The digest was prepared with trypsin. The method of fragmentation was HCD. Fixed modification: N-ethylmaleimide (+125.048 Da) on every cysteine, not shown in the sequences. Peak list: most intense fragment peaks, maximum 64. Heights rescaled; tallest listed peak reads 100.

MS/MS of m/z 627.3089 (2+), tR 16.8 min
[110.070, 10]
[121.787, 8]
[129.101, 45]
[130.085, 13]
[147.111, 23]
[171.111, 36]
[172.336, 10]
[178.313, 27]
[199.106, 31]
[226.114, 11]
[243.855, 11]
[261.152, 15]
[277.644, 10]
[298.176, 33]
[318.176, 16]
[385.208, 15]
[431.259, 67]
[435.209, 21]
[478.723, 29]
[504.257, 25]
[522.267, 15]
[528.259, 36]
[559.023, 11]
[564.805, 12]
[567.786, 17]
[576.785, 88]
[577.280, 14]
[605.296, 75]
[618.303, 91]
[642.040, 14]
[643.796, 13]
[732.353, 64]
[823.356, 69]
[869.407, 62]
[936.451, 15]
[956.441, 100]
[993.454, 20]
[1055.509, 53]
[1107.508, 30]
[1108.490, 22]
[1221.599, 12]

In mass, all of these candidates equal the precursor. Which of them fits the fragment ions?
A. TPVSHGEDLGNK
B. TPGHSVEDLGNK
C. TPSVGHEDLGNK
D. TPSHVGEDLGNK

Pick A, TPVSHGEDLGNK.

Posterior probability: 99%
Assignments: 110.070 is imm(H), 129.101 is y1-H2O, 130.085 is y1-NH3, 147.111 is y1, 171.111 is a2, 199.106 is b2, 261.152 is y2, 298.176 is b3, 318.176 is y3, 385.208 is b4, 431.259 is y4, 435.209 is y8^2+, 478.723 is y9^2+, 504.257 is b5-H2O, 522.267 is b5, 528.259 is y10^2+, 567.786 is y11-H2O^2+, 576.785 is y11^2+, 618.303 is precursor-H2O^2+, 732.353 is y7, 823.356 is b8, 869.407 is y8, 936.451 is b9, 956.441 is y9, 993.454 is b10, 1055.509 is y10, 1107.508 is b11